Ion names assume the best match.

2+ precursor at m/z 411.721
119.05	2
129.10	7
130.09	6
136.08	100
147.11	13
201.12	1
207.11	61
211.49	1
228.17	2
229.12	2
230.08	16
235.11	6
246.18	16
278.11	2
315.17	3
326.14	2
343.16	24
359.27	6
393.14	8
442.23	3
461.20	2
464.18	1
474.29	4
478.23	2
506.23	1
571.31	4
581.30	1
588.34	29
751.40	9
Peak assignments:
| m/z | ion |
|---|---|
| 147.11 | y1+ +K |
| 246.18 | y2+ +V |
| 359.27 | y3+ +I |
| 474.29 | y4+ +D |
| 588.34 | y5+ +N |
| 751.40 | y6+ +Y |
| 235.11 | b2+ +AY |
| 464.18 | b4+ +ND |
| 129.10 | y1-H2O+ |
| 130.09 | y1-NH3+ |
| 228.17 | y2-H2O+ |
| 571.31 | y5-NH3+ |
| 207.11 | a2+ |
| 201.12 | int(DI-CO) |
| 229.12 | int(DI) |
| 230.08 | int(ND) |
| 278.11 | int(YN) |
| 343.16 | int(NDI) |
| 393.14 | int(YND) |
| 442.23 | int(NDIV) |
| 506.23 | int(YNDI) |
| 136.08 | imm(Y) |
Sequence: AYNDIVK
Chance of being right: 0.99
Elemental formula: C37H59N9O12 | Explained intensity: 96% | Bond coverage: 6 of 6 | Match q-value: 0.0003 | Protein: Fumarate hydratase class II (fumC, P07343) | Protein positions: 175-181 | Taxon: Bacillus subtilis | Neutral mass: 821.427 Da | Order taken from the database: none

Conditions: Source species: Bacillus subtilis subsp. subtilis str. 168. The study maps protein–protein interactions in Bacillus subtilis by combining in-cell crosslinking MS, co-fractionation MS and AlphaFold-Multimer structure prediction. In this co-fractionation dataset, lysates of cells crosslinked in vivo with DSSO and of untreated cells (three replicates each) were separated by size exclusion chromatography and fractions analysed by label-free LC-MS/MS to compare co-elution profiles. The sample: strain: 168. Protease for the digest: trypsin. The peptides were measured on Q Exactive.